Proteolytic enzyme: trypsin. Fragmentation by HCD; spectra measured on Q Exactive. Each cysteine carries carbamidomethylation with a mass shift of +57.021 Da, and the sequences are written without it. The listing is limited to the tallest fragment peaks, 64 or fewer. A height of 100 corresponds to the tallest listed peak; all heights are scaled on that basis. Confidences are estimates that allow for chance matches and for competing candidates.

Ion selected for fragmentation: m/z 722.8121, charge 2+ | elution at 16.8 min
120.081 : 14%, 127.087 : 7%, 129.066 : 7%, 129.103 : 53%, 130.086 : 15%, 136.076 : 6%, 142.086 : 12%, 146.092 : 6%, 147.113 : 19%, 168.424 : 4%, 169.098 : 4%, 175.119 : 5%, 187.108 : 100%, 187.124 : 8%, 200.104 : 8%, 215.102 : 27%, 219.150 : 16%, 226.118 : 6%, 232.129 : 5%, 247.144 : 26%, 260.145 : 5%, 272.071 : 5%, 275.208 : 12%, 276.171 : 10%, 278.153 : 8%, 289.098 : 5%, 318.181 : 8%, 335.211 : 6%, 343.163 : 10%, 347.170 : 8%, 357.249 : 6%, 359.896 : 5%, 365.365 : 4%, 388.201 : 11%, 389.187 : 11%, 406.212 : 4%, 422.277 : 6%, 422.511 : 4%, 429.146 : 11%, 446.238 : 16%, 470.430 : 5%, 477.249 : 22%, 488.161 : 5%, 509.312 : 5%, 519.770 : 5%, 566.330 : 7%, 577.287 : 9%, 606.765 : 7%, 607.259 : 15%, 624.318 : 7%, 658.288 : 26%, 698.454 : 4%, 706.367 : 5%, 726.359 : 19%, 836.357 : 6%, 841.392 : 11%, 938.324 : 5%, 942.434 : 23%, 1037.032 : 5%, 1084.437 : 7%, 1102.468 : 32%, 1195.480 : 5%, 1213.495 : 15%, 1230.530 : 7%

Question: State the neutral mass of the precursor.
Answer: Take the m/z, subtract 1.00728, multiply what remains by 2, and you get 1443.610 Da.

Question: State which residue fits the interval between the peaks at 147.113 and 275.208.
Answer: The gap comes to 128.095. The residue that fits is lysine (K), residue mass 128.095.

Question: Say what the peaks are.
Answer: [(187.108, "a2"), (129.103, "y1-H2O"), (1102.468, "y9"), (215.102, "b2"), (942.434, "y8"), (726.359, "y6"), (147.113, "y1"), (607.259, "y10-NH3++"), (1213.495, "y10-NH3"), (130.086, "y1-NH3"), (120.081, "immonium F"), (275.208, "y2"), (841.392, "y7"), (276.171, "internal FK"), (343.163, "b3"), (1230.530, "y10"), (566.330, "y5"), (606.765, "y10-H2O++"), (422.277, "y3"), (509.312, "y4"), (289.098, "internal QC")]

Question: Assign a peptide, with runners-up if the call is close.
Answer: DVQCTDCGSFKK (confidence 0.99)